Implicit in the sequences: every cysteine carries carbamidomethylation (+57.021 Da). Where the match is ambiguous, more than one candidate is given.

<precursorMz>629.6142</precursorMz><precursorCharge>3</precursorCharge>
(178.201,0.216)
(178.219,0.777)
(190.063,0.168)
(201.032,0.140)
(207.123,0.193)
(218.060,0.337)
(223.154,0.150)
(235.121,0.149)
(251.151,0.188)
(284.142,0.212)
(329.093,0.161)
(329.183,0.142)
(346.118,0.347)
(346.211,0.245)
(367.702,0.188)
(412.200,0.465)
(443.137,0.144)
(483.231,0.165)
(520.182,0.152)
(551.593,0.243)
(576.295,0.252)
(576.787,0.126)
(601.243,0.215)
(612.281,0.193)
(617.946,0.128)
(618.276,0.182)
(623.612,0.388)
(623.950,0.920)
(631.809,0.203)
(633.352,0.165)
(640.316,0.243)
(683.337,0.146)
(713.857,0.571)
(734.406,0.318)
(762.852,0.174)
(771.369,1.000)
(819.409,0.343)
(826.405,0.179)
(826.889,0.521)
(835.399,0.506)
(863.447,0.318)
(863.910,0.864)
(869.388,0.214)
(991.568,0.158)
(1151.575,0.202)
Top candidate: CGQDFQCKETGRCLK
P(correct): 99%
Also possible: none in contention
Modified residues: only the fixed ones | Chemical formula: C75H123N25O26S3 | Calculated monoisotopic mass: 1885.8233 Da | Error: -1.4 ppm | Matched intensity: 61% | Backbone bonds with an ion: 9 of 14 | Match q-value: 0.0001 | Neutral mass: 1885.821 Da | Order taken from the database: C7-K8, G11-K15
Identified fragments: 771.369 -> y12 2+ | 623.950 -> parent-NH3 3+ | 863.910 -> y14 2+ | 713.857 -> y11 2+ | 826.889 -> y13-NH3 2+ | 835.399 -> y13 2+ | 623.612 -> parent-H2O 3+ | 346.118 -> b3 | 218.060 -> b2 | 863.447 -> y7 | 734.406 -> y6 | 576.295 -> y9 2+ | 640.316 -> y10 2+ | 631.809 -> y10-NH3 2+ | 1151.575 -> y9 | 367.702 -> y6 2+ | 826.405 -> y13-H2O 2+ | 762.852 -> y12-NH3 2+ | 190.063 -> a2 | 633.352 -> y5 | 329.093 -> b3-NH3 | 443.137 -> b4-H2O

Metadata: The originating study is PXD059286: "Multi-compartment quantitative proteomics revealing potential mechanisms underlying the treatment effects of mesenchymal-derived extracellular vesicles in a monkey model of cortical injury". The sample analysed here came from Macaca mulatta. Peptides were generated by digestion with trypsin. The peptide ions were fragmented by HCD; the mass spectrometer was Orbitrap Fusion Lumos.